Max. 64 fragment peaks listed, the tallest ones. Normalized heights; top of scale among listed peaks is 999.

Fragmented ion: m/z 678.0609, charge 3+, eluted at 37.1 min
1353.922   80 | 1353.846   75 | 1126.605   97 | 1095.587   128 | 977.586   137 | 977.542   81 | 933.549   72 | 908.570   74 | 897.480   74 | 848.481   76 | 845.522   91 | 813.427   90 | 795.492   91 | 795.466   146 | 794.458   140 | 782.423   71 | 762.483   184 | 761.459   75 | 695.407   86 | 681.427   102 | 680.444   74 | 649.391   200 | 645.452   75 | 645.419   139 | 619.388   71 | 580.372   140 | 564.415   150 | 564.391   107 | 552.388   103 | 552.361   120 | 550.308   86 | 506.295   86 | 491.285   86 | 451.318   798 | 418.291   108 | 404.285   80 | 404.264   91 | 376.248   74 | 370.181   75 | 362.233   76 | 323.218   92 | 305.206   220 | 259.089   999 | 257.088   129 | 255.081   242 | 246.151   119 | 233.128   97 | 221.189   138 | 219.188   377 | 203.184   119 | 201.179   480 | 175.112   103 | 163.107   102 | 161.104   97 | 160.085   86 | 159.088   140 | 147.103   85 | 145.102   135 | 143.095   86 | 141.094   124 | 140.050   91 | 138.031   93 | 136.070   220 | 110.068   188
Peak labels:
- 451.318: y1
- 649.391: b4
- 795.466: y4
- 552.361: y2
- 550.308: b3
- 977.542: b7
Peptide: [iTRAQ8plex]-TGSVLTNFLNETK[iTRAQ8plex] (prob. 75%)
Neutral mass: 2031.161 Da

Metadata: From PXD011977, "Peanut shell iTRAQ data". The sample comes from Arachis hypogaea. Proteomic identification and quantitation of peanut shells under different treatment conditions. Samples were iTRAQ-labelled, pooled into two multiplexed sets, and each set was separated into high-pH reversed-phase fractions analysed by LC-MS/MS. The protease used was trypsin. The peptides were measured on TripleTOF 5600.